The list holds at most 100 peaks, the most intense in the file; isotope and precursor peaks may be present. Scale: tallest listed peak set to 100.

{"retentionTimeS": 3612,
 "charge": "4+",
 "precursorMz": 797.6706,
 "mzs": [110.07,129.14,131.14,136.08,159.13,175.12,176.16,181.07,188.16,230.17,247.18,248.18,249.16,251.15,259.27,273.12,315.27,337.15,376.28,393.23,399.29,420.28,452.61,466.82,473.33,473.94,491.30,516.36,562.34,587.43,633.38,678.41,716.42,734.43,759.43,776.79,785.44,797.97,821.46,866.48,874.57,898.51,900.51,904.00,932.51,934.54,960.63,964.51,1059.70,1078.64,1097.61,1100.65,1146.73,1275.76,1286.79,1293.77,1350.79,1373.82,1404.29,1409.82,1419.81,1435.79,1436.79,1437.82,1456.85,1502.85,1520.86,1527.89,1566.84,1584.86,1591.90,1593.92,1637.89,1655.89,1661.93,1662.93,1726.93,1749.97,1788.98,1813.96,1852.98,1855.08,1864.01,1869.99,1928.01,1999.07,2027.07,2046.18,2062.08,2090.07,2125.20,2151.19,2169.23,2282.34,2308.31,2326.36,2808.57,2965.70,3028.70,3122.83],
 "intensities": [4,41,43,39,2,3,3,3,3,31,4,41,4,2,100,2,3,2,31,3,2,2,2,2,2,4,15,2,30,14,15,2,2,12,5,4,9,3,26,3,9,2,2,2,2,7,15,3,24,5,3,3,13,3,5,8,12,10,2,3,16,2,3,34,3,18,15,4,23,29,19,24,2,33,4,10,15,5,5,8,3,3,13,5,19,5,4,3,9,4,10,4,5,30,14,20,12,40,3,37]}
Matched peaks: 129.14 is reporter ion | 131.14 is reporter ion | 136.08 is imm. Y | 230.17 is tag ion | 273.12 is int. ASGG | 376.28 is y1 | 399.29 is b3++ | 491.30 is y2 | 562.34 is y3 | 587.43 is b1 | 633.38 is y4 | 716.42 is y5-H2O | 734.43 is y5 | 821.46 is y6 | 934.54 is y7 | 960.63 is b4 | 964.51 is b15++ | 1059.70 is b5 | 1097.61 is y8 | 1146.73 is b6 | 1275.76 is b7-H2O | 1286.79 is b8-CH4SO | 1293.77 is b7 | 1350.79 is b8 | 1373.82 is b9-CH4SO | 1409.82 is a9 | 1419.81 is b9-H2O | 1437.82 is b9 | 1520.86 is b10-CH4SO | 1566.84 is b10-H2O | 1584.86 is b10 | 1591.90 is b11-CH4SO | 1637.89 is b11-H2O | 1655.89 is b11 | 1662.93 is b12-CH4SO | 1726.93 is b12 | 1749.97 is b13-CH4SO | 1813.96 is b13 | 1852.98 is b14-H2O | 1864.01 is b15-CH4SO | 1928.01 is b15 | 2027.07 is b16-CH4SO
Matches:
1) [+229.1629]-K[+229.1629]PIYVSM[+15.9949]GSM[+15.9949]AASGGYYISTAADK[+229.1629] (99%)
Elemental formula: C133[13C]12H230N29[15N]3O43S2
Monoisotopic mass: 3186.6550 Da
Precursor mass error: -0.5 ppm
Intensity explained: 56%
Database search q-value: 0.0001
Protein: Putative signal peptide peptidase SppA (sppA, O34525)
Position in protein: 135-158
Protein's organism: Bacillus subtilis
Neutral mass: 3186.653 Da
Order not fixed by the main ion series: P2-I3

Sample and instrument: Sample species: Bacillus subtilis PY79. Sample details: strain: PY79; material: mature spores; extract: high pH reversed-phase peptide fraction; fraction: 6. The enzyme used for digestion was trypsin. Source instrument: Orbitrap Fusion.